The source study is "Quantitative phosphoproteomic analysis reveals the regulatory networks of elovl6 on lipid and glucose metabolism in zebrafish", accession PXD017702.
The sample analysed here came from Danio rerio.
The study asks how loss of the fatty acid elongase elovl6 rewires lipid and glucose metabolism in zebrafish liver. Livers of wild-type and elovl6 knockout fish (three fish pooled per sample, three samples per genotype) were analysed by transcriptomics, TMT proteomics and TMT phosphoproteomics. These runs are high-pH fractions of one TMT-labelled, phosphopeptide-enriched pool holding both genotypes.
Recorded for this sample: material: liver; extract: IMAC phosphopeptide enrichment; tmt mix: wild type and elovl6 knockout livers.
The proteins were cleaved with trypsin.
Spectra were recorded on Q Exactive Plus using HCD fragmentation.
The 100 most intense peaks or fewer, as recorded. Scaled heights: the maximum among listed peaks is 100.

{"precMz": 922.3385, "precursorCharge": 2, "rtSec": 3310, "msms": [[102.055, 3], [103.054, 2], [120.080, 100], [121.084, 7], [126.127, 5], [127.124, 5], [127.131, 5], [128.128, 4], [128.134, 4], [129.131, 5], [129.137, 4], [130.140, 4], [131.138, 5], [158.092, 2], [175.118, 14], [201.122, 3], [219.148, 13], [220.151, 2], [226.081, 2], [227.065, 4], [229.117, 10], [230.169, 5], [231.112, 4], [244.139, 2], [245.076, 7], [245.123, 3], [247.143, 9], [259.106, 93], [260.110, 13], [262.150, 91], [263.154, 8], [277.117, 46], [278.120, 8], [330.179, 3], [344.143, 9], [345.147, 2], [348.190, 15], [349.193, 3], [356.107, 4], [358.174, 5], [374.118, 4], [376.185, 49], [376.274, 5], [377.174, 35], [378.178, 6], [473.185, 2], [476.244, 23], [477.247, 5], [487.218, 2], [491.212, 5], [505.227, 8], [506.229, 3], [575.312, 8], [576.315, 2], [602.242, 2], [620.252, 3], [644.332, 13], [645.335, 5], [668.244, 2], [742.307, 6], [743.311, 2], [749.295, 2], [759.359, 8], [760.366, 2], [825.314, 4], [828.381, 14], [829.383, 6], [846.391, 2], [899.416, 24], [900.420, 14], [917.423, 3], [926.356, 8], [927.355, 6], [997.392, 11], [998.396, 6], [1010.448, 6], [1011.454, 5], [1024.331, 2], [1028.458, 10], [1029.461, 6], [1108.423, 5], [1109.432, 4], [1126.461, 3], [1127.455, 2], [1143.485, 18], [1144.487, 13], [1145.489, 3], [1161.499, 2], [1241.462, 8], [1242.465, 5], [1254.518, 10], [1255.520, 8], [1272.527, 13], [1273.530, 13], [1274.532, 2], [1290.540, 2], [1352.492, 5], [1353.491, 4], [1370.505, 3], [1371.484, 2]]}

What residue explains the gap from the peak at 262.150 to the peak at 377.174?
The step is 115.024; aspartate (D) has residue mass 115.027 and matches it.

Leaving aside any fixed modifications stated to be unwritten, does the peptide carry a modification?
Yes. Modification entry: acetylation on the N-terminus, phosphorylation on S8 and phosphorylation on S10.

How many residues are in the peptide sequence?
The peptide has 15 residues.

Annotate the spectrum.
175.118 y1 +R; 262.150 y2 +S; 377.174 y3 +D; 476.244 y4 +V; 575.312 y5 +V; 742.307 y6 +S[Phospho]; 1024.331 y8 +S[Phospho]D; 277.117 b2 +[Acetyl]-SF; 376.185 b3 +V; 505.227 b4 +E; 620.252 b5 +D; 749.295 b6 +E; 158.092 y1-NH3; 244.139 y2-H2O; 245.123 y2-NH3; 644.332 y6-H3PO4; 759.359 y7-H3PO4; 926.356 y8-H3PO4; 997.392 y9-H3PO4; 1241.462 y11-H3PO4; 1370.505 y12-H3PO4; 259.106 b2-H2O; 358.174 b3-H2O; 487.218 b4-H2O; 602.242 b5-H2O; 102.055 a1; 348.190 a3; 201.122 internal VE-CO; 219.148 internal FV-CO; 227.065 internal ED-H2O; 229.117 internal VE; 245.076 internal ED; 247.143 internal FV; 344.143 internal VED; 356.107 internal EDE-H2O; 374.118 internal EDE; 473.185 internal VEDE; 491.212 internal FVED; 120.080 Imm-F; 126.127 reporter ion; 127.124 reporter ion; 127.131 reporter ion; 128.128 reporter ion; 128.134 reporter ion; 129.131 reporter ion; 129.137 reporter ion; 130.140 reporter ion; 131.138 reporter ion; 121.084 Imm-F isotope; 220.151 internal FV-CO isotope; 260.110 b2-H2O isotope; 263.154 y2 isotope; 278.120 b2 isotope; 345.147 internal VED isotope; 349.193 a3 isotope; 378.178 y3 isotope; 477.247 y4 isotope; 506.229 b4 isotope; 576.315 y5 isotope; 645.335 y6-H3PO4 isotope; 743.311 y6 isotope; 760.366 y7-H3PO4 isotope; 927.355 y8-H3PO4 isotope; 998.396 y9-H3PO4 isotope; 1242.465 y11-H3PO4 isotope

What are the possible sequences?
[Acetyl]-SFVEDEAS[Phospho]DS[Phospho]VVDSR
Posterior probability: 99%

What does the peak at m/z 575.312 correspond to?
m/z 575.312 is assigned as y5, that is, the last 5 residues (VVDSR), charge 1+.